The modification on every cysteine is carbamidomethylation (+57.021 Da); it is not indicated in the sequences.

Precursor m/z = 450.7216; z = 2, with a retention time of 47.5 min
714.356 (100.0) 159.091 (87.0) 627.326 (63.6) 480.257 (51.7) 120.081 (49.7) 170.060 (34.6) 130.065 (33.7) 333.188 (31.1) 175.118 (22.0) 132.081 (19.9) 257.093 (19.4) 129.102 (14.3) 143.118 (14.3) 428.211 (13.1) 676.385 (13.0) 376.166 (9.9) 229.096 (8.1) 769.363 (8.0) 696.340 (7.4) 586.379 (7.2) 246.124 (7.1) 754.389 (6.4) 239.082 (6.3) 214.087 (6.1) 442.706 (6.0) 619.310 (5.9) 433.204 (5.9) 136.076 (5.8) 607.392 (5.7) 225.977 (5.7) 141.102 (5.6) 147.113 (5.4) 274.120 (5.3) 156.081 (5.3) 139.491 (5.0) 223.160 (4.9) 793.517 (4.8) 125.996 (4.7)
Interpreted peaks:
175.118 y1
333.188 y3
480.257 y4
627.326 y5
714.356 y6
274.120 b2
696.340 y6-H2O
246.124 a2
120.081 imm F
159.091 imm W
Match: WSFFGTR
P(correct): 99%
Modifications: none; Chemical formula: C44H57N11O10; Calculated monoisotopic mass: 899.4290 Da; Mass error: -0.4 ppm; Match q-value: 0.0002; Observed mass: 899.429 Da; Residues whose order the peaks leave open: G5-T6

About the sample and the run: Sampled organism(s): Scophthalmus maximus. Conditions of this sample: material: liver lipid droplets; time: 48 hours post-injection; treatment: PBS injection (control). Digestion of the proteins employed trypsin. Acquisition details: instrument Q Exactive HF, fragmentation HCD.